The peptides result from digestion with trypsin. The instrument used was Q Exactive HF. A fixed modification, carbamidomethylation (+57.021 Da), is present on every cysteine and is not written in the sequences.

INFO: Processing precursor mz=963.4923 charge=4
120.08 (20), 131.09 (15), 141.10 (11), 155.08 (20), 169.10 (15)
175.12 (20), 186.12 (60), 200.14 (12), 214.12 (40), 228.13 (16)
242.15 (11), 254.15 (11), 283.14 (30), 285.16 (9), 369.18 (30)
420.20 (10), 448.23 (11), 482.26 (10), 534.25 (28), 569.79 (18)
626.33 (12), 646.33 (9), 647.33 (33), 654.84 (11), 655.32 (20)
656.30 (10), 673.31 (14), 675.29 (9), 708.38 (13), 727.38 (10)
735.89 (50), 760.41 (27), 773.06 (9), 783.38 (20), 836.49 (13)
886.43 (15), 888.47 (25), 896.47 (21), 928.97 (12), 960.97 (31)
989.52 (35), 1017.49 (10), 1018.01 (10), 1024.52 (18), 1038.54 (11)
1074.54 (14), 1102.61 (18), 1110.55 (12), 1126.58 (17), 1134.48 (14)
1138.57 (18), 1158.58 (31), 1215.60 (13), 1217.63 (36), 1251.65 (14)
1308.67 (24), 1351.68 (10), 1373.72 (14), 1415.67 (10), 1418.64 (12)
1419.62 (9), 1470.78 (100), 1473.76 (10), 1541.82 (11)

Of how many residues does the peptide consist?
Length: 33 residues.

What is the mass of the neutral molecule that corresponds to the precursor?
3849.940 Da, which is the difference m/z − 1.00728 multiplied by 4.

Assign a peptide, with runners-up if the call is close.
FQEHLQLQNLGINPANIGFSTLTM[+15.9949]ESDKFICIR (confidence 0.99)

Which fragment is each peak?
  120.08 imm. F
  175.12 y1+
  283.14 int NPA
  285.16 int NLG
  448.23 y3+
  569.79 b9++
  626.33 b10++
  646.33 b11-NH3++
  654.84 b11++
  655.32 b5+
  708.38 y5+
  783.38 b6+
  836.49 y6+
  896.47 b7+
  928.97 y16-CH4SO++
  960.97 y16++
  1024.52 b8+
  1038.54 y8+
  1074.54 y18++
  1126.58 y20-CH4SO++
  1138.57 b9+
  1158.58 y20++
  1215.60 y21++
  1251.65 b10+
  1308.67 b11+
  1351.68 y11-CH4SO+
  1415.67 y11+

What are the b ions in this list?
b5, b6, b7, b8, b9, b10 and b11.

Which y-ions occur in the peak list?
y1, y3, y5, y6, y8, y11, y16, y18, y20 and y21.

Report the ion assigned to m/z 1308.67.
The peak at m/z 1308.67 is the ion b11+, which here means the first 11 residues (FQEHLQLQNLG), charge 1+.